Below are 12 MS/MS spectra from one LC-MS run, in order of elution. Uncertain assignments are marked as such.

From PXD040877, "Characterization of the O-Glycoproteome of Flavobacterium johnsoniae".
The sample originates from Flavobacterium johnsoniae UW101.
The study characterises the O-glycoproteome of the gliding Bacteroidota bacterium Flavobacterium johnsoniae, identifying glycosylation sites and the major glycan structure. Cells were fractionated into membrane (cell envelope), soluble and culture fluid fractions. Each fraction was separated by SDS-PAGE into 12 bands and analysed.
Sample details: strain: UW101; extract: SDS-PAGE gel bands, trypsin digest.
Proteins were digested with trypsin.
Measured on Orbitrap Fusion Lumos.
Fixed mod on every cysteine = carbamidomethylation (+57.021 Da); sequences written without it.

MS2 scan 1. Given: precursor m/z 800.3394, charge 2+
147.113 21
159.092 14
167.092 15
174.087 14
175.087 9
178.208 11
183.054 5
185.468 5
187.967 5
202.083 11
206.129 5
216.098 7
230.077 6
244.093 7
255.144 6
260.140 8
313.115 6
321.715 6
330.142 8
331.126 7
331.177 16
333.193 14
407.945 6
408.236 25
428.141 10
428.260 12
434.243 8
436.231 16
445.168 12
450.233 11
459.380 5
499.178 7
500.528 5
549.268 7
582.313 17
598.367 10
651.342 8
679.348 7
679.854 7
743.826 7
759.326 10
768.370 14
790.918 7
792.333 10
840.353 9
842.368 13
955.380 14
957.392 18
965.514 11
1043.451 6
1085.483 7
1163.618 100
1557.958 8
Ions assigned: nothing assigned
Peptide: unknown
Part of the spectrum fits: LQGHPTTHEGLPGVR (2+), giving y4 428.260, b4 436.231, y6 598.367, y9 965.514, y11 1163.618

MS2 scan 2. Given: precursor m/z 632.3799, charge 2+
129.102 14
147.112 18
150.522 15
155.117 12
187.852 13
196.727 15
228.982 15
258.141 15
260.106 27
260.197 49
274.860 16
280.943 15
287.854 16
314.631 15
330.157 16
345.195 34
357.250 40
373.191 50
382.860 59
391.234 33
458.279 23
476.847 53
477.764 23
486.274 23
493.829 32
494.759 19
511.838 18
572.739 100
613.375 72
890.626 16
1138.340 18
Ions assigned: nothing assigned
Peptide: unknown

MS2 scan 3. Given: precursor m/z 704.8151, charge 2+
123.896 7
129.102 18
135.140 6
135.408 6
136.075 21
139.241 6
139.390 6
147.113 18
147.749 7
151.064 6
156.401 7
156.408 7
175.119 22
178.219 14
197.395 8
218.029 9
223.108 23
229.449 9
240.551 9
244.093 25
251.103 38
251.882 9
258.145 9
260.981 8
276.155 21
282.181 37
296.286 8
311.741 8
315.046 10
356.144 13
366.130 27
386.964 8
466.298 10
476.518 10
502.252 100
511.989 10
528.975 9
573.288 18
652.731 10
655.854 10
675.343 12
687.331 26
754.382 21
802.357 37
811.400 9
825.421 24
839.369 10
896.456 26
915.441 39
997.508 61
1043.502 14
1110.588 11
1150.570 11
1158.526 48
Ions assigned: nothing assigned
Peptide: unassigned

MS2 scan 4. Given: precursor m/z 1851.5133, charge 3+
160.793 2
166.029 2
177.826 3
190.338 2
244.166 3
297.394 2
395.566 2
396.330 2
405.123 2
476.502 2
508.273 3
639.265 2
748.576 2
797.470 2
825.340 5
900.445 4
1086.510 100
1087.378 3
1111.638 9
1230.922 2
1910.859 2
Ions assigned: nothing assigned
Peptide: no reliable match

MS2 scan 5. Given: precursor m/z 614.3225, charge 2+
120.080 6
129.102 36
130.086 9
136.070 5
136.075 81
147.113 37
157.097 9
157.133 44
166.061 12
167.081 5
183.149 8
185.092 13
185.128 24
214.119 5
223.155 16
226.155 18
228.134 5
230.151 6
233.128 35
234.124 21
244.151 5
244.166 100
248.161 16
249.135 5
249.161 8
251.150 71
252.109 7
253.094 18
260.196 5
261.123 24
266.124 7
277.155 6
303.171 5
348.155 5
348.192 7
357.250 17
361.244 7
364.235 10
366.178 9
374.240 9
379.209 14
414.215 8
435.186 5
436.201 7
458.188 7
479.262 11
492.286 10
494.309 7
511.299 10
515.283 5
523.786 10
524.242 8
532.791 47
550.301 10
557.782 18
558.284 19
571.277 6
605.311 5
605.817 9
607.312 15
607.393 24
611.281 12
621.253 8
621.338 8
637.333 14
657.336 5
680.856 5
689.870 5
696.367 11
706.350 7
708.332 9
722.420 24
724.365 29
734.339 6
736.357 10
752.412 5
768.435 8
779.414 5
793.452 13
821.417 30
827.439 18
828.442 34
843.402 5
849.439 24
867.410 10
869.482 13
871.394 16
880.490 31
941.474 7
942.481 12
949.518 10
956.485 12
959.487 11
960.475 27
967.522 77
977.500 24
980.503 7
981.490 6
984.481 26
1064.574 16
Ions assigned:
* 147.113 = y1 +K
* 248.161 = y2 +T
* 492.286 = y4 +LM
* 1064.574 = y9
* 532.791 = y9(2+)
* 277.155 = b2 +YL
* 736.357 = b6
* 849.439 = b7 +L
* 980.503 = b8 +M
* 129.102 = y1-H2O
* 130.086 = y1-NH3
* 230.151 = y2-H2O
* 523.786 = y9-H2O(2+)
* 249.161 = a2
* 605.311 = prec-H2O(2+)
* 605.817 = prec-NH3(2+)
* 136.075 = immonium Y
Peptide: YLRTDSLMTK (65%) / another sequence or form (35%)
Likely also present: AIYLHDKQTGTVHNLK (3+), giving b2 185.128, y2 260.196, b3 348.192, y3 374.240, y4 511.299, y7 768.435, y8 869.482

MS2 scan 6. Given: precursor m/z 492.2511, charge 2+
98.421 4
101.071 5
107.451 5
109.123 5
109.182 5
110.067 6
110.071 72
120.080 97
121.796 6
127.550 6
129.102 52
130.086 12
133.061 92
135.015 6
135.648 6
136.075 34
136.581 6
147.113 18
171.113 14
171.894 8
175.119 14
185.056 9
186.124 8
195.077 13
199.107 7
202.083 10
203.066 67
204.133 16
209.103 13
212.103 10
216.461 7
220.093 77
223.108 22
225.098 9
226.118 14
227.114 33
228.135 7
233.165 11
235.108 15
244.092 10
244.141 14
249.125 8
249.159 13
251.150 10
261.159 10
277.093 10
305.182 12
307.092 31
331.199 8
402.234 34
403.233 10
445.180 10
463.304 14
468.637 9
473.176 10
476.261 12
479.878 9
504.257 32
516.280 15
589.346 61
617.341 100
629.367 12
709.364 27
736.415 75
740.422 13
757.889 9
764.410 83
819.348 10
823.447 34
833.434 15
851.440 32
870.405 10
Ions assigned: nothing assigned
Peptide: none found

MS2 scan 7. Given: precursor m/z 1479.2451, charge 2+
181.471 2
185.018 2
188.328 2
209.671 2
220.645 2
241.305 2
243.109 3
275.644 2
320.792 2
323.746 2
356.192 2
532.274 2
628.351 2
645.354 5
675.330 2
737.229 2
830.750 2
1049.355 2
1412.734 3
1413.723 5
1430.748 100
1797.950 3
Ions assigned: nothing assigned
Peptide: unknown

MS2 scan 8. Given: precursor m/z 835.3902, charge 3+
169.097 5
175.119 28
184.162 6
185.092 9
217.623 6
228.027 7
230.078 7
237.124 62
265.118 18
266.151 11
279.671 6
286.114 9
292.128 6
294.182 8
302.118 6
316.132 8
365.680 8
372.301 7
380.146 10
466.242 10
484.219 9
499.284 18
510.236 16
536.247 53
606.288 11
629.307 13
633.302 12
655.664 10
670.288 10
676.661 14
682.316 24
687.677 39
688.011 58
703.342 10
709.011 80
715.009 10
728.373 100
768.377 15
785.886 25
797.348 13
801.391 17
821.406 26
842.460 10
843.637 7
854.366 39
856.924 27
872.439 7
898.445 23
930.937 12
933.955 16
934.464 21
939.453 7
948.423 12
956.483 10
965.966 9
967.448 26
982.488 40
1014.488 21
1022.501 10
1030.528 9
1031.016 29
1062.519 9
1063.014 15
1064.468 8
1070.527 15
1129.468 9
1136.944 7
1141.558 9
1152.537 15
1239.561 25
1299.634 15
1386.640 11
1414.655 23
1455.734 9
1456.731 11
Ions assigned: nothing assigned
Peptide: unidentified

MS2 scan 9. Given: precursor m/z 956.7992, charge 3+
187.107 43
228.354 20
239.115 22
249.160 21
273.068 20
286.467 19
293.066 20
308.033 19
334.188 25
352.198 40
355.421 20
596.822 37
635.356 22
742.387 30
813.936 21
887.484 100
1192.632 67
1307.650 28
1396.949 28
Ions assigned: nothing assigned
Peptide: unassigned

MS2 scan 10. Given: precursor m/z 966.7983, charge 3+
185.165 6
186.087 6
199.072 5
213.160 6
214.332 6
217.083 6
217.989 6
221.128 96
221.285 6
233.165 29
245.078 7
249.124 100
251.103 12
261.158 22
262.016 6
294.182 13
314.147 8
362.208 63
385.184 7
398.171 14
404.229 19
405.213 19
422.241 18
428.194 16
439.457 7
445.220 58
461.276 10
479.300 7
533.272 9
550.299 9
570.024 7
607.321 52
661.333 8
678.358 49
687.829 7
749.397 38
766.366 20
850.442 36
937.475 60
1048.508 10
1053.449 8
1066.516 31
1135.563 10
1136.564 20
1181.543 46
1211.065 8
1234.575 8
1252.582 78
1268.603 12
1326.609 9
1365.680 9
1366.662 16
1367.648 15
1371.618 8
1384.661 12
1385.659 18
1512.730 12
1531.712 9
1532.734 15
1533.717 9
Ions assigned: nothing assigned
Peptide: no confident match

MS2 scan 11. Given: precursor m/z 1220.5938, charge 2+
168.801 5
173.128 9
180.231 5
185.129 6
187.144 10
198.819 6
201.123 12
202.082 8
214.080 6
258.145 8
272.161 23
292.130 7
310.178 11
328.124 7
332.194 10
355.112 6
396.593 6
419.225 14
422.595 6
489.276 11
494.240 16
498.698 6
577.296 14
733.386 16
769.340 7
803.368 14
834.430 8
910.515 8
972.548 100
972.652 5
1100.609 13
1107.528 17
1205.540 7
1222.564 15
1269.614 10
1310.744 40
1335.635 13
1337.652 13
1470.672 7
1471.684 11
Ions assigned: nothing assigned
Peptide: none found

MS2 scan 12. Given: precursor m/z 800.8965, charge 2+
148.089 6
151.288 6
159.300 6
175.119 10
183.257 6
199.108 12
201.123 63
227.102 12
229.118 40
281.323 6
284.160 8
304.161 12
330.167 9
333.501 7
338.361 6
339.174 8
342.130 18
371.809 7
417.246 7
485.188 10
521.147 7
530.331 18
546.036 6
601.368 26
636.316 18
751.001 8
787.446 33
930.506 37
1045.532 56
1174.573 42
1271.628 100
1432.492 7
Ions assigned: nothing assigned
Peptide: none found